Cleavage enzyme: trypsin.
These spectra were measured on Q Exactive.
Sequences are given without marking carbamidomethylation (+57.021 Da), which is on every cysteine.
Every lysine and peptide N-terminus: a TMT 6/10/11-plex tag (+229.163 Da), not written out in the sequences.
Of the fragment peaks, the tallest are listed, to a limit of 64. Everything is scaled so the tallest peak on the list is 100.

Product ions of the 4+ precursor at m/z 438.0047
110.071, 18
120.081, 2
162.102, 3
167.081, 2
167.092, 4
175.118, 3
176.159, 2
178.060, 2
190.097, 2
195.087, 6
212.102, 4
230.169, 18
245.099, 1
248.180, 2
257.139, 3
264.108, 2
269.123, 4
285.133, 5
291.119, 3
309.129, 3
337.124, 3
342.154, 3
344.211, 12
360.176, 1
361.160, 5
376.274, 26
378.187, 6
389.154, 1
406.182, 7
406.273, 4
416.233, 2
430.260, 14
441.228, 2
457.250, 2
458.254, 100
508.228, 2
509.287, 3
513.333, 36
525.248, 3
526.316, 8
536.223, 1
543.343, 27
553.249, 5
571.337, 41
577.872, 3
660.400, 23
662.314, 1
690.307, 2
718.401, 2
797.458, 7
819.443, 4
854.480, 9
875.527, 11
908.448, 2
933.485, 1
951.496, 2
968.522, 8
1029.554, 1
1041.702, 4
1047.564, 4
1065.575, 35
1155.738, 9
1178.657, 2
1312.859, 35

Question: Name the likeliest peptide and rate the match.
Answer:
1. NNIIPNGHFHK	near certain, 99%

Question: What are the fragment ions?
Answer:
ion	m/z
y(1)	376.27
y(2)	513.33
y(3)	660.40
y(4)	797.46
y(5)	854.48
y(6)	968.52
y(7)	1065.58
y(8)	1178.66
b(1)	344.21
b(2)	458.25
b(3)	571.34
y(6)-17	951.50
b(2)-17	441.23
a(2)	430.26
a(3)	543.34
internal GH-28	167.09
internal GH	195.09
internal PN	212.10
internal HF-28	257.14
internal PNG	269.12
internal HF	285.13
internal NGH	309.13
internal GHF	342.15
internal PNGH	406.18
internal PNGHF	553.25
internal PNGHFH	690.31
H immonium	110.07
F immonium	120.08
intact tag	230.17